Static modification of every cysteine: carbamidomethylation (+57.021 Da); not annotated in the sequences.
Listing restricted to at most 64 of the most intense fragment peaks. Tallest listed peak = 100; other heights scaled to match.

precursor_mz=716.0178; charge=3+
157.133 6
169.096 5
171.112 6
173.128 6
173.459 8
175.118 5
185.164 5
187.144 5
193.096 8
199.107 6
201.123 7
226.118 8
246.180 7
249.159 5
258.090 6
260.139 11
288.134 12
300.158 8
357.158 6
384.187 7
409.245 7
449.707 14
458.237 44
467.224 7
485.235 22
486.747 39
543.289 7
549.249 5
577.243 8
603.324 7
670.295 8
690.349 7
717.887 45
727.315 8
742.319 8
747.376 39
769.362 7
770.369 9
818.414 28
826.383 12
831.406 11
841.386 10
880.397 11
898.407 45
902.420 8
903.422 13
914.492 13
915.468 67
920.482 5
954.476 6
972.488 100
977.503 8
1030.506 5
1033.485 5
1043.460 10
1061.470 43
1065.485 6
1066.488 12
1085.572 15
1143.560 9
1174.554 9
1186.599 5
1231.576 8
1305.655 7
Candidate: TPTGQPCVGYIGPAGSGHYVK
Posterior probability: 95%
Modified residues: only the fixed ones; Theoretical neutral mass: 2145.0313 Da; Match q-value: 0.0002; Precursor neutral mass: 2145.032 Da
Matched peaks: y10 = 972.488, y9 = 915.468, b9 = 898.407, y9++ = 458.237, b10 = 1061.470, y10++ = 486.747, y7 = 747.376, y8 = 818.414, b5 = 485.235, y11 = 1085.572, y16++ = 831.406, b9-H2O = 880.397, b8 = 841.386, b10-H2O = 1043.460, b11 = 1174.554, b7 = 742.319, b12 = 1231.576, int(QP) = 226.118, b3 = 300.158, int(PCVGY) = 577.243, y3 = 409.245, b5-H2O = 467.224, y13 = 1305.655, int(PTGQ) = 384.187, y6 = 690.349, y5 = 603.324, y11++ = 543.289, y2 = 246.180, int(PC) = 258.090, a2 = 171.112, int(PCV) = 357.158, b2 = 199.107, y10-H2O = 954.476, int(PA) = 169.096

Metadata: Mouse cecal microbial communities were incubated anaerobically in diluted medium with inulin, either unlabeled or uniformly 13C-labeled, to trace substrate assimilation into proteins by proteomic stable isotope probing. Samples were taken over a 24-hour time course (0–24 h) with biological replicates and analysed by label-free metaproteomics. Proteolysis: trypsin. MS2 spectra: HCD, acquired on Orbitrap Fusion.